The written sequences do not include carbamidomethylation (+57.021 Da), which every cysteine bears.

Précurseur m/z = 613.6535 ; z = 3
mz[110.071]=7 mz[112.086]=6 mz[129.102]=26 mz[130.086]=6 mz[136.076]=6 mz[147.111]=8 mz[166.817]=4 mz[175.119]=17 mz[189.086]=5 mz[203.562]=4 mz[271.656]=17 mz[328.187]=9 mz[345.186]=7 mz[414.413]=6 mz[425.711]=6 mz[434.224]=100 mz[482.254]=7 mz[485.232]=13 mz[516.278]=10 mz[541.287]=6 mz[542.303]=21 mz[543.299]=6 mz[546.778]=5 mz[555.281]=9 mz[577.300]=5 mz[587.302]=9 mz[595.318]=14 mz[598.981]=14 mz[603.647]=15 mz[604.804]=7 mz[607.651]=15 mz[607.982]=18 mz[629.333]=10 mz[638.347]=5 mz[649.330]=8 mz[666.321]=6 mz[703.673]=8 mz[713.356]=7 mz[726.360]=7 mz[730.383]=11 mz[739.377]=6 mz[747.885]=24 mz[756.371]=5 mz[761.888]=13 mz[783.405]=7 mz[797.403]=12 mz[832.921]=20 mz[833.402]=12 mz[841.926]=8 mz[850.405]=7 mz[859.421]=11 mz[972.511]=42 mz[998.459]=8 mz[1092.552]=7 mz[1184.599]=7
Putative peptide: STRGPRPDLETSPGAAAR [0.99]
Molecular formula: C75H127N27O27
Calculated mass: 1837.9395 Da
Bond coverage: 12 of 17
Protein's organism: Mus musculus
Residues the ladder does not order: S1-T2, G4-R6, P7-D8, P13-G14
Assigned peaks: y1 at 175.119, y6 at 542.303, y6 2+ at 271.656, y7 at 629.333, y8 at 730.383, y9 at 859.421, y10 at 972.511, y12 at 1184.599, y15 2+ at 747.885, b2 at 189.086, b3 at 345.186, b6 2+ at 328.187, b8 2+ at 434.224, b10 2+ at 555.281, b12 2+ at 649.330, b14 2+ at 726.360, b15 2+ at 761.888, b16 2+ at 797.403, b17 2+ at 832.921, y8-NH3 at 713.356, y15-NH3 2+ at 739.377, b6-NH3 at 638.347, b8-NH3 at 850.405, b8-NH3 2+ at 425.711, b9-NH3 2+ at 482.254, b10-NH3 at 1092.552, b10-NH3 2+ at 546.778, prec-H2O 3+ at 607.651, prec-NH3 3+ at 607.982, imm R-NH3 at 112.086

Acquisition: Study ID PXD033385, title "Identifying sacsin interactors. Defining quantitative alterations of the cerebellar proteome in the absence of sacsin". The study covers Homo sapiens and Mus musculus. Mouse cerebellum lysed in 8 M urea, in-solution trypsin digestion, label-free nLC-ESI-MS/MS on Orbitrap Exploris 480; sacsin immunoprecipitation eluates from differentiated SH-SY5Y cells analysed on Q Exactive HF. The sample: strain: C57BL/6; material: cerebellum; genotype: wild type; extract: whole tissue lysate (8 M urea); method: Orbitrap Exploris 480. Protein digestion was performed with trypsin. Fragment ions were generated by HCD.